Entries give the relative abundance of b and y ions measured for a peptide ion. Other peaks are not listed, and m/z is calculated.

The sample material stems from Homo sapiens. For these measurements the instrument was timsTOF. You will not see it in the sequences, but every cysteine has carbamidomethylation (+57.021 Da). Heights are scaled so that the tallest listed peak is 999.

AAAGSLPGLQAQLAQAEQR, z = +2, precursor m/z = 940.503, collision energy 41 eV
271.140 282 b4
358.172 593 b5
432.220 999 y3
471.256 634 b6
568.309 255 b7
631.316 813 y5
702.353 214 y6
738.414 413 b9
815.437 531 y7
866.473 317 b10
937.510 675 b11
943.496 186 y8
1014.533 531 y9
1065.569 248 b12
1142.591 482 y10
1249.690 379 b14
1377.749 214 b15
1409.750 379 y13

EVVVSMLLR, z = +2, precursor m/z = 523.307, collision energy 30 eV
229.118 423 b2
328.187 708 b3
401.287 555 y3
532.328 999 y4
619.360 819 y5
718.428 305 y6
817.496 819 y7

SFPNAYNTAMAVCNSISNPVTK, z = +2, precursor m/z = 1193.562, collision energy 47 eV
444.282 877 y4
645.357 428 y6
680.304 632 b6
758.441 856 y7
845.473 428 y8
959.516 449 y9
1119.546 296 y10
1289.652 999 y12
1491.729 560 y14

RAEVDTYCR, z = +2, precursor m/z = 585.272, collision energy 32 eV
335.150 310 y2
357.188 251 b3
456.257 372 b4
498.213 376 y3
571.283 999 b5
599.261 479 y4
672.331 177 b6
714.288 184 y5
813.356 111 y6
835.394 741 b7
942.399 247 y7
995.425 173 b8
1013.436 155 y8